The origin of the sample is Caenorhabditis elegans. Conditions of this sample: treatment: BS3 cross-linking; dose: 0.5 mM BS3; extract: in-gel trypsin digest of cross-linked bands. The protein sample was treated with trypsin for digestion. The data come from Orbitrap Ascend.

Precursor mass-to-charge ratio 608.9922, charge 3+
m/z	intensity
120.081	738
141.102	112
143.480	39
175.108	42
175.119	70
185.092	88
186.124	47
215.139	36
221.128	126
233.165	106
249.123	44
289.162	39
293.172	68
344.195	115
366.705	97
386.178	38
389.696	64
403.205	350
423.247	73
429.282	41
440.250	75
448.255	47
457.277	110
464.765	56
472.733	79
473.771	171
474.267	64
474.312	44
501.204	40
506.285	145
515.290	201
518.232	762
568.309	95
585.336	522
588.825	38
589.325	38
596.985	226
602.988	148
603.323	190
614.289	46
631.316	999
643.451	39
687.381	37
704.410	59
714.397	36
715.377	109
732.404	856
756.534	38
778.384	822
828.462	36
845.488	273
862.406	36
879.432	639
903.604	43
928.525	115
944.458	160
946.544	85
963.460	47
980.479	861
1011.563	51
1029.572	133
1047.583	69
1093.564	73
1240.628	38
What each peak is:
175.119,y1
289.162,y2
403.205,y3
518.232,y4
631.316,y5
778.384,y6
389.696,y6++
879.432,y7
980.479,y8
1093.564,y9
1240.628,y10
344.195,b3
457.277,b4
585.336,b5
293.172,b5++
732.404,b6
366.705,b6++
845.488,b7
423.247,b7++
946.544,b8
473.771,b8++
1047.583,b9
386.178,y3-NH3
501.204,y4-NH3
614.289,y5-NH3
862.406,y7-NH3
963.460,y8-NH3
440.250,b4-NH3
568.309,b5-NH3
714.397,b6-H2O
715.377,b6-NH3
828.462,b7-NH3
928.525,b8-H2O
464.765,b8-H2O++
1029.572,b9-H2O
515.290,b9-H2O++
588.825,b10-H2O++
429.282,a4
704.410,a6
602.988,prec-H2O+++
215.139,internal LT
221.128,internal TF-CO
249.123,internal TF
120.081,immonium F
589.325,b10-H2O++ M+1
603.323,prec-H2O+++ M+1
Call: K(cam)SAIQFLTTFLDNNR (likely); or (cam)-KSAIQFLTTFLDNNR (long shot)
From protein: Condensin complex subunit 1 (dpy-28, Q9U2M1)
Position in protein: 487-501